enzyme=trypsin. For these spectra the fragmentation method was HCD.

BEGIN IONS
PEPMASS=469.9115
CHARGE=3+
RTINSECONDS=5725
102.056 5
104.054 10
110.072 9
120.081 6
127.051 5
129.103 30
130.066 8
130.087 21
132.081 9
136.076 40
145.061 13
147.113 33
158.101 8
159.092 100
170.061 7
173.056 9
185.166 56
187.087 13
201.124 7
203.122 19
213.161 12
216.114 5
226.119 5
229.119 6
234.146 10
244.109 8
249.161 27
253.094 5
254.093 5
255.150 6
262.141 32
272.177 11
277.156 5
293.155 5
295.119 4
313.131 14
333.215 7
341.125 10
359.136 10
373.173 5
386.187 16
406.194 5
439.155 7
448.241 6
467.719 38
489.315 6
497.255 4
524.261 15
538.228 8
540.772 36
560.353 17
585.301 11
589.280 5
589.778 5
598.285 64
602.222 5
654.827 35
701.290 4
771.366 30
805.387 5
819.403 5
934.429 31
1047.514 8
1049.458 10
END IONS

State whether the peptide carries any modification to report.
Yes. Modification entry: deamidation on N11.

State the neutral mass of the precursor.
1406.713 Da, found by subtracting 1.00728 from the m/z and multiplying the difference by 3.

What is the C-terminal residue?
Residue: lysine (K).

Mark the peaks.
147.113 [y1 +K]; 262.141 [y2 +N(deam)]; 497.255 [y8²⁺]; 540.772 [y9²⁺ +S]; 598.285 [y10²⁺ +D]; 654.827 [y11²⁺ +L]; 213.161 [b2 +VL]; 129.103 [y1-H2O]; 130.087 [y1-NH3]; 373.173 [y3-H2O]; 187.087 [y3-H2O²⁺]; 589.280 [y10-H2O²⁺]; 589.778 [y10-NH3²⁺]; 185.166 [a2]; 102.056 [imm. E]; 120.081 [imm. F]

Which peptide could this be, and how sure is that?
VLDSGFREIEN(deam)K
Probability: 0.99
Not ruled out: none in contention

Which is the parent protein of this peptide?
Polymeric immunoglobulin receptor (PIGR, P01833), residues 586 to 597.

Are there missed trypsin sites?
It contains 1, located after R7.

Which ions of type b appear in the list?
b2.